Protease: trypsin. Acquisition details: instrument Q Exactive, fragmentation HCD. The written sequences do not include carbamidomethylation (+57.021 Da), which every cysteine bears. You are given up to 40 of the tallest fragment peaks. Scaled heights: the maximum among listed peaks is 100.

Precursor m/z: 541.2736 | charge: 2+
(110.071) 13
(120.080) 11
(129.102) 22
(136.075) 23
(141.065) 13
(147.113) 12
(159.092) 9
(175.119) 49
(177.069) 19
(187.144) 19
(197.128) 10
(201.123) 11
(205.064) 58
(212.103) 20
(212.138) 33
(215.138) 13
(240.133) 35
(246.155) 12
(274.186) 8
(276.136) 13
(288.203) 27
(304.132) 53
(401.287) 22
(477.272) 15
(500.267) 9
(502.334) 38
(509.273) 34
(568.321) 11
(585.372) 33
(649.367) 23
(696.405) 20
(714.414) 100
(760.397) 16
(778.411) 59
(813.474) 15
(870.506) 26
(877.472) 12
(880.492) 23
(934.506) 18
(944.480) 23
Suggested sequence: M[Oxidation]GVEM[Oxidation]TLLR
P(correct): 0.99
Modified residues: oxidation on M1 and oxidation on M5; Precursor mass error: +1.7 ppm; Share of listed intensity explained: 70%; Backbone bonds with an ion: 8 of 8; Order taken from the database: none
Assigned peaks:
ion	m/z
b2-CH4SO	141.065
y1	175.119
a2	177.069
internal TL-CO	187.144
internal TL-H2O	197.128
b2	205.064
internal TL	215.138
b3-CH4SO	240.133
a3	276.136
y2	288.203
b3	304.132
y3	401.287
y4	502.334
p-CH4SO^2	509.273
y5-CH4SO	585.372
y5	649.367
y6-CH4SO	714.414
y6-H2O	760.397
y6	778.411
y8-CH4SO	870.506
y7	877.472
y8	934.506